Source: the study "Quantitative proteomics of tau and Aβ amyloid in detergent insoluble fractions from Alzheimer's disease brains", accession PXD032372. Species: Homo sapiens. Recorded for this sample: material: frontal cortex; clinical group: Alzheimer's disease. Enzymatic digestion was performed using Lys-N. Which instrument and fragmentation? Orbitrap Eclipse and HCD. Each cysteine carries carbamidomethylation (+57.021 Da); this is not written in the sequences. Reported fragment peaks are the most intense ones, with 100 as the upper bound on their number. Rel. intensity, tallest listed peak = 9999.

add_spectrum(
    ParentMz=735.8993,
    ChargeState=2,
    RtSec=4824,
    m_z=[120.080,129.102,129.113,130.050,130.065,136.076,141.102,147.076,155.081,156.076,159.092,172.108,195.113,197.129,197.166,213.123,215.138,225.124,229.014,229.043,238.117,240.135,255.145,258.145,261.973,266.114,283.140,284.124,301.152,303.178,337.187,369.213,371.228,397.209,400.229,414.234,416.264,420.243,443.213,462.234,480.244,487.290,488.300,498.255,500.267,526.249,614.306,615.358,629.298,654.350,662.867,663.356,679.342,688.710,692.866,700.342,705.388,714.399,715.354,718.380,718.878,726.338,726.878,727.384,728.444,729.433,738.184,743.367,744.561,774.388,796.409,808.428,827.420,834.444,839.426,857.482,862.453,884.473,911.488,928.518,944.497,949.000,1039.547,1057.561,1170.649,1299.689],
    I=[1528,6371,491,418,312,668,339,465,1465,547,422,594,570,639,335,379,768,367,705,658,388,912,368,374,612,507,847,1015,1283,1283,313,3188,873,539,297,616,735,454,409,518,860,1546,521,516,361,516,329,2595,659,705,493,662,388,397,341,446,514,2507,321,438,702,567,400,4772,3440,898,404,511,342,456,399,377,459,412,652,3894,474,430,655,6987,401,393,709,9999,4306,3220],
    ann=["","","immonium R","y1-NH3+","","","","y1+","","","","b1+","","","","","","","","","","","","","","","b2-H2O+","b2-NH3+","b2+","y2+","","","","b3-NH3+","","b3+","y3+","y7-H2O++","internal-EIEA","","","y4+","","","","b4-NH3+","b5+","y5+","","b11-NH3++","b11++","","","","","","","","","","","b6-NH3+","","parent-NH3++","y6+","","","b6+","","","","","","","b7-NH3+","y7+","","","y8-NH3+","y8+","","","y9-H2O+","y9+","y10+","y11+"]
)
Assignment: (carb)-KEIEAEIQALRQ, 0.90
Monoisotopic mass: 1469.7838 Da
Precursor error: +0.2 ppm
Explained intensity: 58%
Organism: Homo sapiens
Neutral mass: 1469.784 Da
Order taken from the database: none